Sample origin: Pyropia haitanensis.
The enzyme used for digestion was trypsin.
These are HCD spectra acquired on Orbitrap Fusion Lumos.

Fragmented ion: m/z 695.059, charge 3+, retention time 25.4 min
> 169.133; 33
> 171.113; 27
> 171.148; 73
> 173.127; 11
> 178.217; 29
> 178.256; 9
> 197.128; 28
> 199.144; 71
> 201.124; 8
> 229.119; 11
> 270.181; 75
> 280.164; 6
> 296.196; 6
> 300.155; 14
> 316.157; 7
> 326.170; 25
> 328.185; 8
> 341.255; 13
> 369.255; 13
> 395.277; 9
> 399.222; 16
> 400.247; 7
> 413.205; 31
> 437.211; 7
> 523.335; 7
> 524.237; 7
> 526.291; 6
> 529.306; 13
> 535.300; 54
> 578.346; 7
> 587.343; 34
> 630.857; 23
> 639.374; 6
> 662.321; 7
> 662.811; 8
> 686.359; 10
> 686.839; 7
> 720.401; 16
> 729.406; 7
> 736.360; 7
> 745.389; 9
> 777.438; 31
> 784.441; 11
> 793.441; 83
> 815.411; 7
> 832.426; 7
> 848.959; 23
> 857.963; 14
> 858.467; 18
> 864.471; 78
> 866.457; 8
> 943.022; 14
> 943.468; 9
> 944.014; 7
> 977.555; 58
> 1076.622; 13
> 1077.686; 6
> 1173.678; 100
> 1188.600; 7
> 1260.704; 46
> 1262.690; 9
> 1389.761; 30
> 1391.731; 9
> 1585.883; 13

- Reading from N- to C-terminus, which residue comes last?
  K, lysine.

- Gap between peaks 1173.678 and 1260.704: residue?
  Gap 87.026: serine (S), residue mass 87.032.

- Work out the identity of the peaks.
  169.133 [int PV-CO], 171.113 [int VA], 171.148 [a2], 173.127 [int LS-CO], 197.128 [int PV], 199.144 [b2], 201.124 [int LS], 229.119 [int VE], 270.181 [b3], 300.155 [int AVE], 326.170 [int VEP], 341.255 [a4], 369.255 [b4], 399.222 [int VAVE], 413.205 [int PVES], 535.300 [y5], 587.343 [y12^2], 630.857 [y13^2], 777.438 [y8], 784.441 [y16-H2O^2], 793.441 [y16^2], 848.959 [y17-H2O^2], 857.963 [y17^2], 858.467 [y17^2 M+1], 864.471 [y9], 943.022 [y19^2], 977.555 [y10], 1076.622 [y11], 1173.678 [y12], 1260.704 [y13], 1389.761 [y14], 1585.883 [y16]

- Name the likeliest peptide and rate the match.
  VVAVEPVESPVLSGGKPGPHK, probability 99%

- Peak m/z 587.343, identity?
  The ion y12^2 accounts for m/z 587.343: the last 12 residues (PVLSGGKPGPHK), charge 2+.

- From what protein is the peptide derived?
  Uncharacterized protein (I4F81_009630, A0ACC3CA54, Pyropia yezoensis), residues 521 to 541 (not unique: other genes encoding it, 1).

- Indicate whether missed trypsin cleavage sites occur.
  There are none.